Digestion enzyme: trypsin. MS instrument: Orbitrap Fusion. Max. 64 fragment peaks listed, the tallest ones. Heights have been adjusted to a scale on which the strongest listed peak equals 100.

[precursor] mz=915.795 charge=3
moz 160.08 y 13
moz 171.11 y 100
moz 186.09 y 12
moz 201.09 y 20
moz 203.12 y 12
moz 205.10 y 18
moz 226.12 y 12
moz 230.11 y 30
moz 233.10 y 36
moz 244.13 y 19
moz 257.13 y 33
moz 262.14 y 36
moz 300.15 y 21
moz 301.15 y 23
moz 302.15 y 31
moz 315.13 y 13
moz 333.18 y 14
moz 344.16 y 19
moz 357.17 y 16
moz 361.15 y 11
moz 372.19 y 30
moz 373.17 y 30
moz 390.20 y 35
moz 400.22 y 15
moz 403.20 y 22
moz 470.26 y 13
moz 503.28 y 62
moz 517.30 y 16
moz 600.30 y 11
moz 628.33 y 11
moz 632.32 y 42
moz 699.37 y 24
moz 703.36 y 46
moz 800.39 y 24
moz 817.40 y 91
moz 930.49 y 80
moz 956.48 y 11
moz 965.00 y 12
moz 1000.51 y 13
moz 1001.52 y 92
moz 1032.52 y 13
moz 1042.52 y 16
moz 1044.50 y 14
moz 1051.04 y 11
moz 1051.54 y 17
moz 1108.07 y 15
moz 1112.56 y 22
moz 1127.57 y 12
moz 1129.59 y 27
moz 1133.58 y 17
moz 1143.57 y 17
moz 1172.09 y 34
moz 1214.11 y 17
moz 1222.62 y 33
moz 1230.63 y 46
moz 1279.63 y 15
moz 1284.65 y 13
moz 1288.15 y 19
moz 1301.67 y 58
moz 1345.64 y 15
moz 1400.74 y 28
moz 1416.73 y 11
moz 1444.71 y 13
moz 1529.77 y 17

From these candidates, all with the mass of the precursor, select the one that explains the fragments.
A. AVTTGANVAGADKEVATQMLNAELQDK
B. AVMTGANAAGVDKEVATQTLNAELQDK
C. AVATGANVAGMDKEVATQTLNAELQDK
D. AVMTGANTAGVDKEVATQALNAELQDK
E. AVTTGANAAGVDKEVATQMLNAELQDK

Best fit: D
How many b and y ions match? 10 for A, 17 for B, 11 for C, 25 for D and 10 for E.

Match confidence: confident, 99%
Assignments: 262.14 -> y2, 390.20 -> y3, 503.28 -> y4, 632.32 -> y5, 703.36 -> y6, 817.40 -> y7, 930.49 -> y8, 1001.52 -> y9, 1129.59 -> y10, 1230.63 -> y11, 1301.67 -> y12, 1400.74 -> y13, 1529.77 -> y14, 1000.51 -> y19^2+, 1051.04 -> y20^2+, 1108.07 -> y21^2+, 1143.57 -> y22^2+, 1172.09 -> y23^2+, 1222.62 -> y24^2+, 171.11 -> b2, 302.15 -> b3, 403.20 -> b4, 1345.64 -> b14, 1444.71 -> b15, 965.00 -> b20^2+, 244.13 -> y2-H2O, 372.19 -> y3-H2O, 373.17 -> y3-NH3, 1112.56 -> y10-NH3, 1284.65 -> y12-NH3, 1042.52 -> y20-NH3^2+, 1279.63 -> y25-NH3^2+, 956.48 -> b20-NH3^2+, 186.09 -> int. AN, 201.09 -> int. AE, 205.10 -> int. MT-CO, 230.11 -> int. TQ, 233.10 -> int. MT, 300.15 -> int. EVA, 301.15 -> int. ATQ, 315.13 -> int. NAE, 344.16 -> int. TGAN, 357.17 -> int. LQD, 361.15 -> int. MTGA, 400.22 -> int. GVDK, 1051.54 -> y20^2+ 13C